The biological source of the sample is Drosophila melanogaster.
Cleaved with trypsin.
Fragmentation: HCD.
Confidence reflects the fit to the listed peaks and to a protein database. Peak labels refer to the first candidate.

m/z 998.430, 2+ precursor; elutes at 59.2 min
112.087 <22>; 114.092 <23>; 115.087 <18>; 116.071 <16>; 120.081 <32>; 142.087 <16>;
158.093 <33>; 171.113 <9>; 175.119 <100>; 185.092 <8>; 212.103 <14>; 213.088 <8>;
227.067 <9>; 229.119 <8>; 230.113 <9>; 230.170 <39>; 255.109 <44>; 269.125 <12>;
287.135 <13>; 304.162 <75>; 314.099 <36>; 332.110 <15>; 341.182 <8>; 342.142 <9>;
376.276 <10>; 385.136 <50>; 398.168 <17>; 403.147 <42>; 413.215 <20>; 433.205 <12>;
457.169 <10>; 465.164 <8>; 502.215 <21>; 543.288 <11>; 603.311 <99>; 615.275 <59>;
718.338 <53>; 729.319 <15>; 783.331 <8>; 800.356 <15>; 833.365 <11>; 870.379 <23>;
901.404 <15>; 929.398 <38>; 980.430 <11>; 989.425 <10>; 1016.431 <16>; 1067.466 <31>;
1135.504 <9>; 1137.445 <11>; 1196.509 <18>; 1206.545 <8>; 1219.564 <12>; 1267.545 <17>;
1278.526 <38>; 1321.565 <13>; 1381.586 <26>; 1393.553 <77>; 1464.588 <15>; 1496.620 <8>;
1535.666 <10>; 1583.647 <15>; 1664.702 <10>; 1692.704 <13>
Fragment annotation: 175.119 -> y(1) +R, 304.162 -> y(2) +E, 433.205 -> y(3) +E, 603.311 -> y(5) +AV, 718.338 -> y(6) +D, 833.365 -> y(7) +D, 980.430 -> y(8) +F, 1067.466 -> y(9) +S, 1196.509 -> y(10) +E, 1267.545 -> y(11) +A, 1381.586 -> y(12) +N, 1496.620 -> y(13) +D, 1583.647 -> y(14) +S, 870.379 -> y(15)(2+) +R, 142.087 -> b(1) +[Acetyl]-V, 413.215 -> b(3) +DR, 615.275 -> b(5) +SD, 729.319 -> b(6) +N, 800.356 -> b(7) +A, 929.398 -> b(8) +E, 1016.431 -> b(9) +S, 1278.526 -> b(11) +FD, 1393.553 -> b(12) +D, 1464.588 -> b(13) +A, 1692.704 -> b(15) +VE, 158.093 -> y(1)-17, 287.135 -> y(2)-17, 783.331 -> b(7)-17, 114.092 -> a(1), 229.119 -> a(2), 901.404 -> a(8), 1664.702 -> a(15), 989.425 -> parent-18(2+), 171.113 -> int AV, 465.164 -> int SFDD, 112.087 -> immonium R-17, 120.081 -> immonium F
Suggested sequence: [Acetyl]-VDRSDNAESFDDAVEER
Assignment confidence: 0.99
Could also be: n/a
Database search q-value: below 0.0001 | Taxon: Drosophila melanogaster | Neutral mass: 1994.845 Da | Residues whose order the peaks leave open: none